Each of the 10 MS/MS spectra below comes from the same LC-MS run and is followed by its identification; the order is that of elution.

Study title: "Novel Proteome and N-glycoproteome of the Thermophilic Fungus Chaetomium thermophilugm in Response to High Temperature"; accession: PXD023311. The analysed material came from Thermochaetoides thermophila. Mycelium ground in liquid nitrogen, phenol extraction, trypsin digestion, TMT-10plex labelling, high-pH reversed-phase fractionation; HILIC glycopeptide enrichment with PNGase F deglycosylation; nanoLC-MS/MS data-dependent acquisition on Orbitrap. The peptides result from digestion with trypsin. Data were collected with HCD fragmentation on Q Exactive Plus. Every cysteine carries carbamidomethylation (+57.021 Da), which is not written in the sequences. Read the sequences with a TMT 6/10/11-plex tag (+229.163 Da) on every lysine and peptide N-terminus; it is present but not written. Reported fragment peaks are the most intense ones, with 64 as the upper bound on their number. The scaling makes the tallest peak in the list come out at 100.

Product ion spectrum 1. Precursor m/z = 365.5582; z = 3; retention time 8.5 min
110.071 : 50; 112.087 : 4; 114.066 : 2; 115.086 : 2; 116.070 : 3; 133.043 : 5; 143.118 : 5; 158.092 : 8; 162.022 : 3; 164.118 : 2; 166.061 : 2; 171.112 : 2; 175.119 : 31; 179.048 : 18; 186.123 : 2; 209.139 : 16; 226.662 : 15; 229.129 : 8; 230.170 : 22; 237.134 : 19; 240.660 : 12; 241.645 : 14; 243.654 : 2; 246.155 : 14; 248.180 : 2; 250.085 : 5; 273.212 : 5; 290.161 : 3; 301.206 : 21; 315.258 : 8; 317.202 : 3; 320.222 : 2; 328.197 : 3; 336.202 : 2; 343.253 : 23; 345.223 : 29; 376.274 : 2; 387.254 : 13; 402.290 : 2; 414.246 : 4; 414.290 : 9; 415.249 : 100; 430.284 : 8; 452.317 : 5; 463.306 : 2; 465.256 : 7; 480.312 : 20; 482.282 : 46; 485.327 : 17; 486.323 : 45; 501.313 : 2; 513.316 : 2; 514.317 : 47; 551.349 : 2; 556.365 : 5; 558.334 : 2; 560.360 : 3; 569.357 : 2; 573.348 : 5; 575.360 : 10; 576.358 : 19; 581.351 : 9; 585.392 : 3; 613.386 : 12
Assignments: 175.119 (y1 +R), 246.155 (y2 +A), 345.223 (y3 +V), 482.282 (y4 +H), 241.645 (y4++), 581.351 (y5 +V), 301.206 (b1 +A), 415.249 (b2 +N), 514.317 (b3 +V), 613.386 (b4 +V), 158.092 (y1-NH3), 229.129 (y2-NH3), 328.197 (y3-NH3), 465.256 (y4-NH3), 273.212 (a1), 387.254 (a2), 486.323 (a3), 585.392 (a4), 143.118 (int(VA-CO)), 171.112 (int(VA)), 209.139 (int(VH-CO)), 237.134 (int(VH)), 336.202 (int(VVH)), 110.071 (imm(H)), 112.087 (imm(R-NH3)), 230.170 (cleaved tag)
First choice: ANVVHVAR (high, 99%)
Mods: only the fixed ones
Formula: C45[13C]4H84N15[15N]O12
Calculated mass: 1093.6559 Da
Mass error: -2.9 ppm
Share of listed intensity explained: 69%
Species: Chaetomium thermophilum

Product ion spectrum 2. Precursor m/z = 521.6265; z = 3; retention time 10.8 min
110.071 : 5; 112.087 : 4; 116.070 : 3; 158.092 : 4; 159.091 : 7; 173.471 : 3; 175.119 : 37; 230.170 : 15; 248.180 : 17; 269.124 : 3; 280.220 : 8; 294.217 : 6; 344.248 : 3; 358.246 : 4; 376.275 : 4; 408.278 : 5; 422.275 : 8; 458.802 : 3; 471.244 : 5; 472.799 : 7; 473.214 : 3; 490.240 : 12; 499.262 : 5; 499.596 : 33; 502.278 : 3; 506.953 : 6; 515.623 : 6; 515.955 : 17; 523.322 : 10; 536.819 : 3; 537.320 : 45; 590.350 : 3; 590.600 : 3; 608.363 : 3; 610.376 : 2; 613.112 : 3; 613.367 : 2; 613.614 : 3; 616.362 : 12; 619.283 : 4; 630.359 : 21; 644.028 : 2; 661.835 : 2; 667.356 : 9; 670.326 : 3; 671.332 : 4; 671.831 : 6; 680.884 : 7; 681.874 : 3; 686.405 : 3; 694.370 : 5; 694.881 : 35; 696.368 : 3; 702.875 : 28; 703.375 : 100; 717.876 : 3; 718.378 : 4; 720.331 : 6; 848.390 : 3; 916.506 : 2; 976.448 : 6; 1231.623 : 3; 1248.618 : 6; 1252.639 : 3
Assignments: 175.119 (y1 +R), 490.240 (y3 +WE), 619.283 (y4 +E), 720.331 (y5 +T), 848.390 (y6 +Q), 976.448 (y7 +Q), 294.217 (b1++ +K), 358.246 (b2++ +Q), 422.275 (b3++ +Q), 472.799 (b4++ +T), 537.320 (b5++ +E), 630.359 (b6++ +W), 694.881 (b7++ +E), 158.092 (y1-NH3), 473.214 (y3-NH3), 515.623 (p-H2O+++), 515.955 (p-NH3+++), 112.087 (imm(R-NH3)), 159.091 (imm(W)), 230.170 (cleaved tag)
First choice: KQQTEWER (high, 99%)
Mods: only the fixed ones
Formula: C63[13C]8H113N17[15N]2O20
Calculated mass: 1561.8618 Da
Mass error: -2.7 ppm
Share of listed intensity explained: 42%
Species: Chaetomium thermophilum

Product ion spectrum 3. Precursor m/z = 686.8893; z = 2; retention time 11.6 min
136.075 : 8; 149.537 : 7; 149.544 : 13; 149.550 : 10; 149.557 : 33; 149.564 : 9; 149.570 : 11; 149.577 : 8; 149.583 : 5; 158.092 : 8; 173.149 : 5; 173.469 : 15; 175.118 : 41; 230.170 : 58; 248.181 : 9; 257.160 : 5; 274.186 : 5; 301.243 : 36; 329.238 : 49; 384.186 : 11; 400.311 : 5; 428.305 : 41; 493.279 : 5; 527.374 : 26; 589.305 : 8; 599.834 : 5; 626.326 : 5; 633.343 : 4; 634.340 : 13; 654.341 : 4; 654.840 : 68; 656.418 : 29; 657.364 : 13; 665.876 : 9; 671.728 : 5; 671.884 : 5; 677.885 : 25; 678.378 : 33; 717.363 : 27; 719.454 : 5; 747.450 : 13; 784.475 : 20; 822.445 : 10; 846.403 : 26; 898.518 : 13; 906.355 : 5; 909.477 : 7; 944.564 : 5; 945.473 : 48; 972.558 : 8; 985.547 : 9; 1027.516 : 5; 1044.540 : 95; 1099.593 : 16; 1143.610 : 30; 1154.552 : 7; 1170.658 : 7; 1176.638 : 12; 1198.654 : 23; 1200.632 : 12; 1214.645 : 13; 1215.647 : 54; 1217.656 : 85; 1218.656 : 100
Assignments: 175.118 (y1 +R), 274.186 (y2 +V), 589.305 (y5 +NSN), 717.363 (y6 +Q), 846.403 (y7 +E), 945.473 (y8 +V), 1044.540 (y9 +V), 329.238 (b1 +V), 428.305 (b2 +V), 527.374 (b3 +V), 656.418 (b4 +E), 784.475 (b5 +Q), 898.518 (b6 +N), 985.547 (b7 +S), 1099.593 (b8 +N), 1198.654 (b9 +V), 158.092 (y1-NH3), 257.160 (y2-NH3), 1027.516 (y9-NH3), 301.243 (a1), 400.311 (a2), 1170.658 (a9), 677.885 (p-H2O++), 678.378 (p-NH3++), 230.170 (cleaved tag)
First choice: VVVEQNSNVR (high, 99%)
Mods: only the fixed ones
Formula: C55[13C]4H102N17[15N]O19
Calculated mass: 1371.7673 Da
Mass error: -2.4 ppm
Share of listed intensity explained: 50%
Species: Chaetomium thermophilum

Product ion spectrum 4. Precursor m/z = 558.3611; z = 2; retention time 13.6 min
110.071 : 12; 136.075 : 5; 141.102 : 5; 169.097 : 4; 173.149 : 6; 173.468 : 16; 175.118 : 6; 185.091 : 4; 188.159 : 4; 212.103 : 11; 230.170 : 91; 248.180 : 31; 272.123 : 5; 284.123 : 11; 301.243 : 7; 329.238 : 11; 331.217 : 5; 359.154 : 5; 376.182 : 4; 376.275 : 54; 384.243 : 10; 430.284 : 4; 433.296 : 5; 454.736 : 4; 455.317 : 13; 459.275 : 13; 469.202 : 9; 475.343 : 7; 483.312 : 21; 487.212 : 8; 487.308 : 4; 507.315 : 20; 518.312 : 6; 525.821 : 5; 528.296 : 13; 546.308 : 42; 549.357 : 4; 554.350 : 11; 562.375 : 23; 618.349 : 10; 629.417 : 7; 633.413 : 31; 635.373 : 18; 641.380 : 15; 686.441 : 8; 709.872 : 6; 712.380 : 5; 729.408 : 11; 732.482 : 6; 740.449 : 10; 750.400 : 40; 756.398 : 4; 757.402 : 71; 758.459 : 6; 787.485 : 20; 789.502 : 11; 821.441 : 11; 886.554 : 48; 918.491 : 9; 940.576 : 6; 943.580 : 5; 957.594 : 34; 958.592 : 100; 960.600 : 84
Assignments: 376.275 (y1 +K), 433.296 (y2 +G), 629.417 (y4 +PV), 686.441 (y5 +G), 787.485 (y6 +T), 329.238 (b1 +V), 430.284 (b2 +T), 487.308 (b3 +G), 740.449 (b6 +PVG), 301.243 (a1), 549.357 (p-H2O++), 230.170 (cleaved tag)
First choice: VTGPVGK (fairly high, 90%)
Mods: only the fixed ones
Formula: C45[13C]8H92N10[15N]2O13
Calculated mass: 1114.7116 Da
Mass error: -3.5 ppm
Share of listed intensity explained: 21%
Species: Chaetomium thermophilum

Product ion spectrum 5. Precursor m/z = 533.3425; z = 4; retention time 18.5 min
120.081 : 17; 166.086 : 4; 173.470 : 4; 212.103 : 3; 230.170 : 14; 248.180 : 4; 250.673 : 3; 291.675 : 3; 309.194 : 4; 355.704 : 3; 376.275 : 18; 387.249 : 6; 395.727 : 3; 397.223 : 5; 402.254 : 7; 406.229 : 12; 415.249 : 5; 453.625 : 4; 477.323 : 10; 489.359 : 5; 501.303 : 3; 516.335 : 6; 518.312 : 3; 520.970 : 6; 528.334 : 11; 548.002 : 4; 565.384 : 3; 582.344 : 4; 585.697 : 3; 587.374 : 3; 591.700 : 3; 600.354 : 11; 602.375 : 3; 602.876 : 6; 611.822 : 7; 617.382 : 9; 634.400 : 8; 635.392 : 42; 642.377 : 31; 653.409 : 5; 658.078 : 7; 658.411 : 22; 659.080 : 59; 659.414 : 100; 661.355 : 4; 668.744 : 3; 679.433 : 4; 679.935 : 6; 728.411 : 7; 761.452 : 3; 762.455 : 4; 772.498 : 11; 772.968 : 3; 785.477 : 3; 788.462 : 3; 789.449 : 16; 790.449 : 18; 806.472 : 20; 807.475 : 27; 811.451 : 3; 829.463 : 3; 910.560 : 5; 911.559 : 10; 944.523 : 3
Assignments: 376.275 (y1 +K), 489.359 (y2 +L), 772.498 (y4 +PW), 565.384 (y5++ +K), 679.433 (y7++ +VE), 387.249 (b3++ +KGE), 501.303 (b5++ +VE), 679.935 (b6++ +K), 453.625 (b6+++), 548.002 (b8+++ +PW), 585.697 (b9+++ +L), 658.411 (y3-NH3), 230.170 (cleaved tag)
First choice: KGEVEKPWLK (fairly high, 90%)
Mods: only the fixed ones
Formula: C89[13C]16H172N18[15N]4O23
Calculated mass: 2129.3384 Da
Mass error: +1.2 ppm
Share of listed intensity explained: 16%
Species: Chaetomium thermophilum

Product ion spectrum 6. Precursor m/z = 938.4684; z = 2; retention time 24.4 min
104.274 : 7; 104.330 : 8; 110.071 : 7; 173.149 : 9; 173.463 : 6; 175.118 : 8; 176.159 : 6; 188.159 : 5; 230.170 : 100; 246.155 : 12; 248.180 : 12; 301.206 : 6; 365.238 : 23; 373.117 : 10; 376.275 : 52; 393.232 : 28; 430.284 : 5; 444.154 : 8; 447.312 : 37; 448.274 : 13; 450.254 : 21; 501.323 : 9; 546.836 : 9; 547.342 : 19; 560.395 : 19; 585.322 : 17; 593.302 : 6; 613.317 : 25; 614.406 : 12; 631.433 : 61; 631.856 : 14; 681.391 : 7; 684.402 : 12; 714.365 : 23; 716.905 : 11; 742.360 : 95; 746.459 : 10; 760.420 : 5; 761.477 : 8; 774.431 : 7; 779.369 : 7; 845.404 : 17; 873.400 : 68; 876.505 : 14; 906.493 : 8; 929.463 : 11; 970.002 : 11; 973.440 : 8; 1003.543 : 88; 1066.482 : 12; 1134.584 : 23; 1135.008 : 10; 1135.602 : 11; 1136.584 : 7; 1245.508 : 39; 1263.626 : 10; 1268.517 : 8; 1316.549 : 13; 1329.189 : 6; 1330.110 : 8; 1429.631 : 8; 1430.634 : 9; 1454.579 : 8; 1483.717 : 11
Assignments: 376.275 (y1 +K), 447.312 (y2 +A), 560.395 (y3 +L), 631.433 (y4 +A), 746.459 (y5 +D), 906.493 (y6 +C), 1003.543 (y7 +P), 1134.584 (y8 +M), 1263.626 (y9 +E), 1483.717 (y11 +GY), 393.232 (b1 +Y), 450.254 (b2 +G), 613.317 (b3 +Y), 742.360 (b4 +E), 873.400 (b5 +M), 1245.508 (b8 +PCD), 1316.549 (b9 +A), 1429.631 (b10 +L), 430.284 (y2-NH3), 614.406 (y4-NH3), 365.238 (a1), 585.322 (a3), 714.365 (a4), 845.404 (a5), 929.463 (p-H2O++), 373.117 (int(PCD)), 444.154 (int(PCDA)), 230.170 (cleaved tag), 1430.634 (b10 iso1)
First choice: YGYEMPCDALAK (high, 99%)
Mods: only the fixed ones
Formula: C78[13C]8H132N16[15N]2O24S2
Calculated mass: 1874.9312 Da
Mass error: -4.8 ppm
Share of listed intensity explained: 73%
Species: Chaetomium thermophilum

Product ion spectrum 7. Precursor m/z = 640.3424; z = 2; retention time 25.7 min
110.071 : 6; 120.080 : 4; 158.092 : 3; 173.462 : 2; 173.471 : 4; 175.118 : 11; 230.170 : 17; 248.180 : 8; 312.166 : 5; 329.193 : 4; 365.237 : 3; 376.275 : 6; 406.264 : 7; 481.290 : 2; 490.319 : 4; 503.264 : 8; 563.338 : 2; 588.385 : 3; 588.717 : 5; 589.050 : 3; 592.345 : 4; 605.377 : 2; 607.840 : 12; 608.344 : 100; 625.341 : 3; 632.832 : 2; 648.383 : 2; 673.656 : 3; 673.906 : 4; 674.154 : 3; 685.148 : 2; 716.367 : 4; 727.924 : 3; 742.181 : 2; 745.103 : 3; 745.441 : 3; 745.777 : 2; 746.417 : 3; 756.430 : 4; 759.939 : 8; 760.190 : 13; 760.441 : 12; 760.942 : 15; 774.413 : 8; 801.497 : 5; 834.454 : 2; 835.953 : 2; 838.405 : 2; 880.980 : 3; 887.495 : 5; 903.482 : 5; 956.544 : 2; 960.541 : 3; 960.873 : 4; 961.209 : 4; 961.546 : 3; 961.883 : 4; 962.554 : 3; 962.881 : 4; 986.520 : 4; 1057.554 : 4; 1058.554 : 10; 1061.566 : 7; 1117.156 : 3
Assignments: 175.118 (y1 +R), 329.193 (y3 +PG), 903.482 (y7), 838.405 (b4), 158.092 (y1-NH3), 312.166 (y3-NH3), 774.413 (b4-CH4SO), 887.495 (b5-CH4SO), 608.344 (p-CH4SO++), 120.080 (imm(F)), 230.170 (cleaved tag)
First choice: M(+15.99)FWQIPGR (fairly high, 90%)
Mods: oxidation on M1
Formula: C57[13C]4H91N14[15N]O13S
Calculated mass: 1278.6746 Da
Mass error: -3.4 ppm
Share of listed intensity explained: 41%
Species: Chaetomium thermophilum

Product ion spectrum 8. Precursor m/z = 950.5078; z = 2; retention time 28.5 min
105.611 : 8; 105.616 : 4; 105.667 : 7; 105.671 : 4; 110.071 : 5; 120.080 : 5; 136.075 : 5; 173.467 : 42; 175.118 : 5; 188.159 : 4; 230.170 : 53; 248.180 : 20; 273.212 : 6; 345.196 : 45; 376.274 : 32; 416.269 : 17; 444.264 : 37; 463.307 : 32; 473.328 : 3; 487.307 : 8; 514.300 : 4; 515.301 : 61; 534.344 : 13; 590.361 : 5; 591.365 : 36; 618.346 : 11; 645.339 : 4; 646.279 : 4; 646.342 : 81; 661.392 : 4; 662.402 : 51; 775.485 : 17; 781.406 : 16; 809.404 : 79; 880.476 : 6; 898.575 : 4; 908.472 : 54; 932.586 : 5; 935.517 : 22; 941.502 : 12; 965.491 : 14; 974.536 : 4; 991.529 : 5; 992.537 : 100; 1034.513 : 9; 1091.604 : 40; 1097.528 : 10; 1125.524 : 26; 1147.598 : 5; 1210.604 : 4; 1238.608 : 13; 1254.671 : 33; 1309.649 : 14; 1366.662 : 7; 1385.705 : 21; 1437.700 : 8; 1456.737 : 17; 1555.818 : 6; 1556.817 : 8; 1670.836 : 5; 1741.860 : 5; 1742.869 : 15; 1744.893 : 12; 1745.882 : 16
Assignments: 376.274 (y1 +K), 463.307 (y2 +S), 534.344 (y3 +A), 591.365 (y4 +G), 662.402 (y5 +A), 775.485 (y6 +I), 935.517 (y7 +C), 992.537 (y8 +G), 1091.604 (y9 +V), 1254.671 (y10 +Y), 1385.705 (y11 +M), 1456.737 (y12 +A), 1555.818 (y13 +V), 345.196 (b1 +D), 444.264 (b2 +V), 515.301 (b3 +A), 646.342 (b4 +M), 809.404 (b5 +Y), 908.472 (b6 +V), 965.491 (b7 +G), 1125.524 (b8 +C), 1238.608 (b9 +I), 1309.649 (b10 +A), 1366.662 (b11 +G), 1437.700 (b12 +A), 416.269 (a2), 487.307 (a3), 618.346 (a4), 781.406 (a5), 880.476 (a6), 1097.528 (a8), 941.502 (p-H2O++), 136.075 (imm(Y)), 230.170 (cleaved tag), 1556.817 (y13 iso1)
First choice: DVAMYVGCIAGASK (high, 99%)
Mods: only the fixed ones
Formula: C77[13C]8H140N18[15N]2O24S2
Calculated mass: 1899.0000 Da
Mass error: +0.6 ppm
Share of listed intensity explained: 82%
Species: Chaetomium thermophilum

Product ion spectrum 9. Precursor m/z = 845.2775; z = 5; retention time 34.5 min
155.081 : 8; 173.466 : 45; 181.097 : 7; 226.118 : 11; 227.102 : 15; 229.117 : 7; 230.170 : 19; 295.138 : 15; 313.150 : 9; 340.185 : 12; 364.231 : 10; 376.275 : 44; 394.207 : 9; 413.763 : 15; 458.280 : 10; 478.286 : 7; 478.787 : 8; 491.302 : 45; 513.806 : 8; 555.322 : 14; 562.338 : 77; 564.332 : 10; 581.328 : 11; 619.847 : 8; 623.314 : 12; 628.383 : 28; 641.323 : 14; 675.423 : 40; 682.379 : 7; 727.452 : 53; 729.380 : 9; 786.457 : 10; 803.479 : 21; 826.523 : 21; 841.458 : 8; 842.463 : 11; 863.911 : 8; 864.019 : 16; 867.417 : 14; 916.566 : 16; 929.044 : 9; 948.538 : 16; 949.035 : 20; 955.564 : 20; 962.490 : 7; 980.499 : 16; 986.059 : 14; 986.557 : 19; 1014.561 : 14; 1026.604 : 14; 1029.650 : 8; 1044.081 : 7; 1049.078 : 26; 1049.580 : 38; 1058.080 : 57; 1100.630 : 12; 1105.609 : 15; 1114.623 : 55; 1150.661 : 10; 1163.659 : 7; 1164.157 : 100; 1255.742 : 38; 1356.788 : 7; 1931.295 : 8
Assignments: 376.275 (y1 +K), 491.302 (y2 +D), 562.338 (y3 +A), 675.423 (y4 +L), 803.479 (y5 +Q), 916.566 (y6 +L), 1029.650 (y7 +L), 1255.742 (y9 +PE), 1356.788 (y10 +T), 948.538 (y17++), 458.280 (b2 +LD), 628.383 (b4 +VA), 727.452 (b5 +V), 826.523 (b6 +V), 955.564 (b7 +E), 1026.604 (b8 +A), 864.019 (b12++), 986.059 (b14++ +ED), 1014.561 (b15++ +G), 1058.080 (b16++ +S), 1114.623 (b17++ +I), 1164.157 (b18++ +V), 786.457 (y5-NH3), 1049.078 (b16-H2O++), 1105.609 (b17-H2O++), 155.081 (int(PG)), 226.118 (int(PGA)), 227.102 (int(PE)), 229.117 (int(VE)), 313.150 (int(PGAS)), 340.185 (int(PEL)), 581.328 (int(PELLQ)), 230.170 (cleaved tag), 949.035 (y17++ iso1), 986.557 (b14++ iso1), 1049.580 (b16-H2O++ iso1)
First choice: LDVAVVEATEIKEDGSIVPGASVGATPELLQLADK (high, 99%)
Mods: only the fixed ones
Formula: C179[13C]12H320N41[15N]3O61
Calculated mass: 4221.3604 Da
Mass error: -2.2 ppm
Share of listed intensity explained: 75%
Species: Chaetomium thermophilum

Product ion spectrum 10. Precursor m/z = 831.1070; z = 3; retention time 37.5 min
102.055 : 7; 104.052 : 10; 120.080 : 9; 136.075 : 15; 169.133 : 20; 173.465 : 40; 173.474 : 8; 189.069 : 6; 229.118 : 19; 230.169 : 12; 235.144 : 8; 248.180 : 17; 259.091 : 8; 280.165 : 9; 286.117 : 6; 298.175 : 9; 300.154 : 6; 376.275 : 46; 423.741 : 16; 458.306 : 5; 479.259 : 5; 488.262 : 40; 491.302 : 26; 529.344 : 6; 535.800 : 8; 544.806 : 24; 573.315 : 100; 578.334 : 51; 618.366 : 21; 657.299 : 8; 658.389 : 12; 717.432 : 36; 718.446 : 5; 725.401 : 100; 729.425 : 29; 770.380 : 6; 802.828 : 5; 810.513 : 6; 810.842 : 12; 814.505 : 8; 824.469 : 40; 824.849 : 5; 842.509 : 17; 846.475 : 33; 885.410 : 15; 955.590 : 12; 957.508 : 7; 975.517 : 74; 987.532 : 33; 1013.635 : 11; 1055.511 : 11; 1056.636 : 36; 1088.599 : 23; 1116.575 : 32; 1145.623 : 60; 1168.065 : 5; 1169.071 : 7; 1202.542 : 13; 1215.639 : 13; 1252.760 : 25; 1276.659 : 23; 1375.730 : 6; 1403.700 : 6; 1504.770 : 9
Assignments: 376.275 (y1 +K), 491.302 (y2 +D), 578.334 (y3 +S), 725.401 (y4 +F), 824.469 (y5 +V), 987.532 (y6 +Y), 1116.575 (y7 +E), 1215.639 (y8 +V), 1403.700 (y10 +GM), 618.366 (b4), 717.432 (b5 +V), 846.475 (b6 +E), 975.517 (b7 +E), 1088.599 (b8 +L), 1145.623 (b9 +G), 1276.659 (b10 +M), 1375.730 (b11 +V), 1504.770 (b12 +E), 957.508 (b7-H2O), 189.069 (int(GM)), 229.118 (int(VE)), 259.091 (int(EE)), 300.154 (int(ELG)), 102.055 (imm(E)), 104.052 (imm(M)), 120.080 (imm(F)), 136.075 (imm(Y)), 230.169 (cleaved tag)
First choice: TSSLVEELGMVEYVFSDK (high, 99%)
Mods: only the fixed ones
Formula: C106[13C]8H181N21[15N]2O36S
Calculated mass: 2490.2969 Da
Mass error: +0.9 ppm
Share of listed intensity explained: 56%
Species: Chaetomium thermophilum